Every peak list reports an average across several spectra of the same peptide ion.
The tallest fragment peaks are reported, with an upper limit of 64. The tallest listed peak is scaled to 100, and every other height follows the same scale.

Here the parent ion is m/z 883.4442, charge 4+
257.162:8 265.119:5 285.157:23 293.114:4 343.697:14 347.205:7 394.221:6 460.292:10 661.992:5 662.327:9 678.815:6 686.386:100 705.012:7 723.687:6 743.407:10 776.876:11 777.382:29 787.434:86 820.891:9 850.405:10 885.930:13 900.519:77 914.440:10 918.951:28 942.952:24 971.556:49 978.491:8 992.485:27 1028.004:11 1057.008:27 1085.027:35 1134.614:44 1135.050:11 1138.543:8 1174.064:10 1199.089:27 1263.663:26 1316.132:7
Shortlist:
- ANVPGGASFKDHDTGVSPVFAGGVEYAITPEIATR (confidence 0.90)
PTMs: none
Elemental formula: C157H240N42O51
Order not fixed by the main ion series: A1-V3, P4-S17, P18-V19, P30-E31, A33-R35
Fragment assignments:
257.162 8 a3
265.119 5 int EY-CO
285.157 23 b3
293.114 4 int EY
343.697 14 y6 2+
347.205 7 y3
394.221 6 y7 2+
460.292 10 y4
661.992 5 b20 3+
662.327 9 b20 3+ iso1
678.815 6 ?
686.386 100 y6
705.012 7 ?
723.687 6 b23 3+
743.407 10 ?
776.876 11 ?
777.382 29 ?
787.434 86 y7
820.891 9 b17 2+
850.405 10 ?
885.930 13 ?
900.519 77 y8
914.440 10 ?
918.951 28 b19 2+
942.952 24 ?
971.556 49 y9
978.491 8 ?
992.485 27 b20 2+
1028.004 11 b21 2+
1057.008 27 ?
1085.027 35 b23 2+
1134.614 44 y10
1135.050 11 ?
1138.543 8 ?
1174.064 10 ?
1199.089 27 b25 2+
1263.663 26 y11
1316.132 7 b27 2+

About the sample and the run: The sample was sourced from Escherichia coli. Peptides were fragmented with HCD.